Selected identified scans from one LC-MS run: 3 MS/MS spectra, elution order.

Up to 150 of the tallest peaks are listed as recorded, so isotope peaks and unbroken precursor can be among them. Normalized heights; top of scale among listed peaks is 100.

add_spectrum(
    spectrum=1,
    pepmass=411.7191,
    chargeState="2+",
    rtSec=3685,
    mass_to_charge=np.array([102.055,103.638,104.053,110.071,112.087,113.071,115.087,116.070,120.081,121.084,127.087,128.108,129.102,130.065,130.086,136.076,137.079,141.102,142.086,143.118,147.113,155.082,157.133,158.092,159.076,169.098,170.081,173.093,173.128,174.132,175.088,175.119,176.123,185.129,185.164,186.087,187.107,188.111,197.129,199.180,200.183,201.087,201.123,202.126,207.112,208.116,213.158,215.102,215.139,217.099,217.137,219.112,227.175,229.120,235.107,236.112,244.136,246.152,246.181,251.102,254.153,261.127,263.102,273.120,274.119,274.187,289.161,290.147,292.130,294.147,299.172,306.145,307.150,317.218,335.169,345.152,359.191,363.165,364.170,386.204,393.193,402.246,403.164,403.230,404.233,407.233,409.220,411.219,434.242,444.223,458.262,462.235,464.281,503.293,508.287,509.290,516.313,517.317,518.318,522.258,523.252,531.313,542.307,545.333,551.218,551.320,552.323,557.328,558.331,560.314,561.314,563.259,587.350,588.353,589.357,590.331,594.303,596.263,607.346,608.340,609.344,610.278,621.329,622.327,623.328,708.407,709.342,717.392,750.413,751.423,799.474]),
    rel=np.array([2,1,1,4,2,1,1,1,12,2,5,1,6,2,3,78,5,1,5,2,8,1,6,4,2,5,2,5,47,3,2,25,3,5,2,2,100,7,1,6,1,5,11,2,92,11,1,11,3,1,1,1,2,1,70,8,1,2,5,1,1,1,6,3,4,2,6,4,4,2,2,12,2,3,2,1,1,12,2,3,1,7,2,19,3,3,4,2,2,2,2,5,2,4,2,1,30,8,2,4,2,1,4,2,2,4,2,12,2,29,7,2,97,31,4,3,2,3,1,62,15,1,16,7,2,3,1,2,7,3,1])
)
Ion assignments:
| m/z | ion |
|---|---|
| 147.113 | y1 |
| 246.181 | y2 |
| 317.218 | y3 |
| 464.281 | y4 |
| 551.320 | y5 |
| 608.340 | y6 |
| 215.102 | b2 |
| 129.102 | y1-H2O |
| 130.086 | y1-NH3 |
| 590.331 | y6-H2O |
| 187.107 | a2 |
| 274.119 | GSF-H2O internal |
| 292.130 | GSF internal |
| 306.145 | SFA internal |
| 363.165 | GSFA internal |
| 120.081 | imm. F |
| 121.084 | imm. F isotope |
| 188.111 | a2 isotope |
| 307.150 | SFA internal isotope |
| 364.170 | GSFA internal isotope |
| 552.323 | y5 isotope |
| 609.344 | y6 isotope |
Top hit: DVGSFAVK
Certainty: 0.99

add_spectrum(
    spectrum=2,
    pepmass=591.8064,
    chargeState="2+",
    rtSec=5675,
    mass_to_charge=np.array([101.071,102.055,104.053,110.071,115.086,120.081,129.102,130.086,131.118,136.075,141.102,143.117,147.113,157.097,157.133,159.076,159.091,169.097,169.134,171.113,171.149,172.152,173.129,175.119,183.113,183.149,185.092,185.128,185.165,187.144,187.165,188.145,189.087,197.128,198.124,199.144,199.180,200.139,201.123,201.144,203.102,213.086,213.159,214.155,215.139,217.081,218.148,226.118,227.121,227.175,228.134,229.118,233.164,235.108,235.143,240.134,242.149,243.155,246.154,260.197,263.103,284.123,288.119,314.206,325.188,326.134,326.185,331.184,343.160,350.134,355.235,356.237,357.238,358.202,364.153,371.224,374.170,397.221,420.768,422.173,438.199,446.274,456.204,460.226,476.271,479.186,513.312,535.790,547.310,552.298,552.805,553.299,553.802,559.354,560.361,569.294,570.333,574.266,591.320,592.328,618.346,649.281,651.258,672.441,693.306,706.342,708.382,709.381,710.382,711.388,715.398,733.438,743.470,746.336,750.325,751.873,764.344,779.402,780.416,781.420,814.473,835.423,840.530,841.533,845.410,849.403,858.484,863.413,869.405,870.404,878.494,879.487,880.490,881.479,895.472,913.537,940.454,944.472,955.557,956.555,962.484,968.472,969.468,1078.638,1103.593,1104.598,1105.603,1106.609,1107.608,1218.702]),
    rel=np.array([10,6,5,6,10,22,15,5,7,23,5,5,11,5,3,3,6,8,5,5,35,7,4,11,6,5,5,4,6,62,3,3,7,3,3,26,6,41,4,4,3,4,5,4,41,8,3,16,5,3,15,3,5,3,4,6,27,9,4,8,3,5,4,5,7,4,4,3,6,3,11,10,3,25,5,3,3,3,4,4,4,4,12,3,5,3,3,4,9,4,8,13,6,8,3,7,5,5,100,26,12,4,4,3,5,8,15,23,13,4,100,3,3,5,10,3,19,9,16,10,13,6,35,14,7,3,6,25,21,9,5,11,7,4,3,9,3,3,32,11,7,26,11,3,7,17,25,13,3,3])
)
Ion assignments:
| m/z | ion |
|---|---|
| 147.113 | y1 |
| 218.148 | y2 |
| 706.342 | y6 |
| 869.405 | y7 |
| 968.472 | y8 |
| 215.139 | b2 |
| 314.206 | b3 |
| 129.102 | y1-H2O |
| 130.086 | y1-NH3 |
| 200.139 | y2-H2O |
| 201.123 | y2-NH3 |
| 197.128 | b2-H2O |
| 187.144 | a2 |
| 102.055 | imm. E |
| 120.081 | imm. F |
| 136.075 | imm. Y |
| 188.145 | a2 isotope |
| 201.144 | y2-H2O isotope |
| 870.404 | y7 isotope |
| 969.468 | y8 isotope |
Top hit: TLVYDPFEAK
Certainty: 0.90
Probable co-eluting peptide: LTGEYEAVVVPAASEIK, charge 3, m/z 592.65; its peaks: y2 260.197, y4 476.271, y5 547.310, y6 618.346, b6 693.306, y7 715.398, b7 764.344, b8 863.413, y9 913.537, b9 962.484

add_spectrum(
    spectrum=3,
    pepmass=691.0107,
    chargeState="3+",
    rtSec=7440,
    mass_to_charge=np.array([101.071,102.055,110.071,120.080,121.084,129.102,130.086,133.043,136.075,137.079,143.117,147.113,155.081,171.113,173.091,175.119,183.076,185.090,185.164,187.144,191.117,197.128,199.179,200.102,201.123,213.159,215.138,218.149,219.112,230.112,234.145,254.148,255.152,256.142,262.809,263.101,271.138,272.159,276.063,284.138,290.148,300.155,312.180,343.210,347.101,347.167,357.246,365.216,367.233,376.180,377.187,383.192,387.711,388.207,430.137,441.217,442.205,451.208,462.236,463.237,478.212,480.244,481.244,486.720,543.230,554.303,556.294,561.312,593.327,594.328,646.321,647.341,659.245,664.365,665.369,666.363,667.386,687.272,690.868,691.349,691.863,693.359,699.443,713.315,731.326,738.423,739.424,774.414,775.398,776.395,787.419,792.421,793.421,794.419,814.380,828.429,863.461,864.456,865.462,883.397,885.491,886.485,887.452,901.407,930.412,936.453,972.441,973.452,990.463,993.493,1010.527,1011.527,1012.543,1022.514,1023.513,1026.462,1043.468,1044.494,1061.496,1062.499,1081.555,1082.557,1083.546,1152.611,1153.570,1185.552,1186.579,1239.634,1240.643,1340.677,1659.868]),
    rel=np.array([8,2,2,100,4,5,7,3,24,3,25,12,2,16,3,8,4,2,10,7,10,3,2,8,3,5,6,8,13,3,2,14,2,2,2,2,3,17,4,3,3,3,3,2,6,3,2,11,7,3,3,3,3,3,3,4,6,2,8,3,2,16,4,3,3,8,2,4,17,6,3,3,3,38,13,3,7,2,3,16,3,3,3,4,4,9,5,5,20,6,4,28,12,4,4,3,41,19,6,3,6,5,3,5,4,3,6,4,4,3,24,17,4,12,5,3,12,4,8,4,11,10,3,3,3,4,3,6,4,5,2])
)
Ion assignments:
| m/z | ion |
|---|---|
| 147.113 | y1 |
| 218.149 | y2 |
| 365.216 | y3 |
| 480.244 | y4 |
| 593.327 | y5 |
| 664.365 | y6 |
| 792.421 | y7 |
| 863.461 | y8 |
| 1010.527 | y9 |
| 1081.555 | y10 |
| 1152.611 | y11 |
| 1239.634 | y12 |
| 1340.677 | y13 |
| 171.113 | b2 |
| 272.159 | b3 |
| 990.463 | b10 |
| 1061.496 | b11 |
| 129.102 | y1-H2O |
| 130.086 | y1-NH3 |
| 201.123 | y2-NH3 |
| 462.236 | y4-H2O |
| 647.341 | y6-NH3 |
| 774.414 | y7-H2O |
| 775.398 | y7-NH3 |
| 387.711 | y7-H2O 2+ |
| 388.207 | y7-NH3 2+ |
| 993.493 | y9-NH3 |
| 254.148 | b3-H2O |
| 367.233 | b4-H2O |
| 814.380 | b8-H2O |
| 901.407 | b9-H2O |
| 972.441 | b10-H2O |
| 1043.468 | b11-H2O |
| 143.117 | a2 |
| 155.081 | AT-H2O internal |
| 173.091 | AT internal |
| 187.144 | LT-CO internal |
| 191.117 | AF-CO internal |
| 197.128 | LT-H2O internal |
| 200.102 | AQ internal |
| 215.138 | LT internal |
| 219.112 | AF internal |
| 230.112 | SAA internal |
| 263.101 | DF internal |
| 271.138 | AQA internal |
| 276.063 | C(+57.02)D internal |
| 290.148 | AAF internal |
| 300.155 | ALD internal |
| 347.101 | C(+57.02)DA internal |
| 101.071 | imm. Q |
| 120.080 | imm. F |
| 133.043 | imm. C(cam) |
| 121.084 | imm. F isotope |
| 255.152 | b3-H2O isotope |
| 463.237 | y4-H2O isotope |
| 481.244 | y4 isotope |
| 594.328 | y5 isotope |
| 665.369 | y6 isotope |
| 776.395 | y7-NH3 isotope |
| 793.421 | y7 isotope |
| 794.419 | y7 2nd isotope |
| 864.456 | y8 isotope |
| 865.462 | y8 2nd isotope |
| 973.452 | b10-H2O isotope |
| 1011.527 | y9 isotope |
| 1062.499 | b11 isotope |
| 1082.557 | y10 isotope |
| 1240.643 | y12 isotope |
Top hit: GLTIC(+57.02)DATSAAFAQALDFAK
Certainty: 0.99

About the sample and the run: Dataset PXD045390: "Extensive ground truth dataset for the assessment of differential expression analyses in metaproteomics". The sample was digested using trypsin. Spectra were acquired by HCD fragmentation; the instrument was Orbitrap Exploris 480.